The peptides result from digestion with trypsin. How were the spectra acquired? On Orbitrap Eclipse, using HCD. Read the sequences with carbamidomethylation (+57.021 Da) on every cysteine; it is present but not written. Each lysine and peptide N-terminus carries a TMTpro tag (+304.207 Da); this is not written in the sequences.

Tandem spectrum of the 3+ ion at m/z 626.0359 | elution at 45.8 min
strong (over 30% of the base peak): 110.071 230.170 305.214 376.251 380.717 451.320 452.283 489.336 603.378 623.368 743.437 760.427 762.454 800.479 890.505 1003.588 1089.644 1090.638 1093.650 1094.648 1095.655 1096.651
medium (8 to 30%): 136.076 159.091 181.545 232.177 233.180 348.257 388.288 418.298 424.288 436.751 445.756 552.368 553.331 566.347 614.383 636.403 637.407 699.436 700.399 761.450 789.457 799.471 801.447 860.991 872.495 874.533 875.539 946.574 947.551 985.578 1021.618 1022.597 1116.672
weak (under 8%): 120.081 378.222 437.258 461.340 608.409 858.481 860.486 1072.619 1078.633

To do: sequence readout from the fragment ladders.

The precursor, m/z 626.0359 with charge state 3+, has neutral mass 1875.086 Da.

y series (read from the C-terminus; start 19.018, water plus a proton):
y1 451.320: +432.302 = K(+304.21)
y2 566.347: +115.027 = D
y3 623.368: +57.021 = G
y4 760.427: +137.059 = H
Mass difference, last y ion to MH+: 1115.67 = a stretch of undetermined residues

b series, N-terminal end first, starting from the mass of a proton (1.007):
b1 376.251: +375.244 = A with the terminal +304.21
b2 489.336: +113.085 = L/I
b3 603.378: +114.042 = N
b4 789.457: +186.079 = W
b5 890.505: +101.048 = T
b6 1003.588: +113.083 = L/I
b7 1116.672: +113.084 = L/I

Calculated mass 1875.086 Da; matched peptide AINWTLIHGDK. Caveat: nothing in these steps tells L from I.

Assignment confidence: 99%
Marked peaks: 110.071 = immonium H; 159.091 = immonium W; 305.214 = whole tag; 348.257 = a1+; 376.251 = b1+; 380.717 = y4++; 437.258 = y5++; 451.320 = y1+; 461.340 = a2+; 489.336 = b2+; 566.347 = y2+; 603.378 = b3+; 623.368 = y3+; 760.427 = y4+; 789.457 = b4+; 872.495 = b5-H2O+; 890.505 = b5+; 985.578 = b6-H2O+; 1003.588 = b6+; 1116.672 = b7+